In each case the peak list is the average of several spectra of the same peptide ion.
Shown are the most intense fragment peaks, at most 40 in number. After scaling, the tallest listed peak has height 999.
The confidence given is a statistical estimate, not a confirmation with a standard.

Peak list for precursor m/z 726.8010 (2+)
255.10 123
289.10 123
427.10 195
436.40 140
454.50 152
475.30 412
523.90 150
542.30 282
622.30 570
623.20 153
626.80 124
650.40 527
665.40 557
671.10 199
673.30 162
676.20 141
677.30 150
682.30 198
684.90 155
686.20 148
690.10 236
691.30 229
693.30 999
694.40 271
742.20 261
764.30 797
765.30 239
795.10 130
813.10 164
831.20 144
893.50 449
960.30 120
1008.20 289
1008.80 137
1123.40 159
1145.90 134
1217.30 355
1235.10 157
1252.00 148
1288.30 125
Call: EAEDDEAAM[+15.9949]WAAK - 0.99
Modifications: oxidation on M9; Chemical formula: C60H89N15O25S; Theoretical neutral mass: 1451.5875 Da; Matched intensity: 64%; Bonds covered: 9 of 12; Protein: Putative alpha,alpha-trehalose-phosphate synthase [UDP-forming] 106 kDa subunit (SPAC2E11.16c, O14081); Protein's organism: Schizosaccharomyces pombe; Order not shown by the fragments: E1-A2, A11-K13
Fragment assignments: 289.10 y3, 427.10 b4-H2O, 475.30 y4, 542.30 b5-H2O, 622.30 y5, 623.20 y5 M+1, 626.80 y11++, 671.10 b6-H2O, 676.20 y6-NH3, 693.30 y6, 694.40 y6 M+1, 742.20 b7-H2O, 764.30 y7, 765.30 y7 M+1, 813.10 b8-H2O, 831.20 b8, 893.50 y8, 960.30 b9-H2O, 1008.20 y9, 1123.40 y10, 1217.30 b11-H2O, 1288.30 b12-H2O

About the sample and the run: This sample is of Schizosaccharomyces pombe origin. The fragmentation method was CID. Fragment tolerance: 0.5 m/z.